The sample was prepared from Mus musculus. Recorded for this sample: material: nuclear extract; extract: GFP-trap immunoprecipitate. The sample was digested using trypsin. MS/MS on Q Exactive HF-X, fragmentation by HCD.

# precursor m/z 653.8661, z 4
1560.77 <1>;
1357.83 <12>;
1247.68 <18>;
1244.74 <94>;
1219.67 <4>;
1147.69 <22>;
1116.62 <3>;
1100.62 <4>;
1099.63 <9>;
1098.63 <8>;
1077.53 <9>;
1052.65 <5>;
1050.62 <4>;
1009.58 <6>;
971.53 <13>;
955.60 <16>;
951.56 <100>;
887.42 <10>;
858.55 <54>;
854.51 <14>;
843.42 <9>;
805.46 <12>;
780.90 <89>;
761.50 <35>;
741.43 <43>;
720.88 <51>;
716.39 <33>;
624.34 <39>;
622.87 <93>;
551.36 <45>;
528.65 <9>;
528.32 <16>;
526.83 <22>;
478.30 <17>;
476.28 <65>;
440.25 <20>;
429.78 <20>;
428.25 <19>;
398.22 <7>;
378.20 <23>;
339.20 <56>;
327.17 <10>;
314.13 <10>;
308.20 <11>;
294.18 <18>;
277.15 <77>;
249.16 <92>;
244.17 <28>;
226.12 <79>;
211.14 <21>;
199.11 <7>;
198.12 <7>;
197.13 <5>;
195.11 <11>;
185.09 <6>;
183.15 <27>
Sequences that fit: {"SGTTDKPRPPPLPSEPPPPLPPLPK": 0.90}
PTMs: none | Molecular formula: C121H194N30O34 | Monoisotopic mass: 2611.4374 Da | Precursor error: -0.8 ppm | Explained intensity: 29% | Backbone bonds with an ion: 9 of 24 | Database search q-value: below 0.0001 | Protein match: Cyclin-T1 (Ccnt1, Q9QWV9) | Position in protein: 700-724 | Protein's organism: Mus musculus | Observed mass: 2611.435 Da | Order not shown by the fragments: S1-R8, P9-L12, P13-S14, P19-L20, P21-L23, P24-K25
Peak annotations:
1560.77 <1> (?);
1357.83 <12> (?);
1247.68 <18> (b12);
1244.74 <94> (?);
1219.67 <4> (?);
1147.69 <22> (?);
1116.62 <3> (?);
1100.62 <4> (?);
1099.63 <9> (?);
1098.63 <8> (?);
1077.53 <9> (?);
1052.65 <5> (y10);
1050.62 <4> (?);
1009.58 <6> (?);
971.53 <13> (?);
955.60 <16> (y9);
951.56 <100> (?);
887.42 <10> (?);
858.55 <54> (y8);
854.51 <14> (?);
843.42 <9> (b8);
805.46 <12> (?);
780.90 <89> (b15^2);
761.50 <35> (y7);
741.43 <43> (?);
720.88 <51> (?);
716.39 <33> (b14^2);
624.34 <39> (b12^2);
622.87 <93> (?);
551.36 <45> (y5);
528.65 <9> (?);
528.32 <16> (?);
526.83 <22> (y10^2);
478.30 <17> (y9^2);
476.28 <65> (?);
440.25 <20> (?);
429.78 <20> (y8^2);
428.25 <19> (?);
398.22 <7> (?);
378.20 <23> (?);
339.20 <56> (?);
327.17 <10> (?);
314.13 <10> (int(PSE));
308.20 <11> (int(PPL));
294.18 <18> (?);
277.15 <77> (?);
249.16 <92> (?);
244.17 <28> (y2);
226.12 <79> (?);
211.14 <21> (?);
199.11 <7> (?);
198.12 <7> (?);
197.13 <5> (?);
195.11 <11> (?);
185.09 <6> (?);
183.15 <27> (?)
Looks chimeric with: YLTPQLPPVPIISEHKK [z=3] - b2 277.15, b3 378.20, y6 741.43, y7 854.51, y8 951.56, b9 1009.58, y10 1147.69, y11 1244.74, y12 1357.83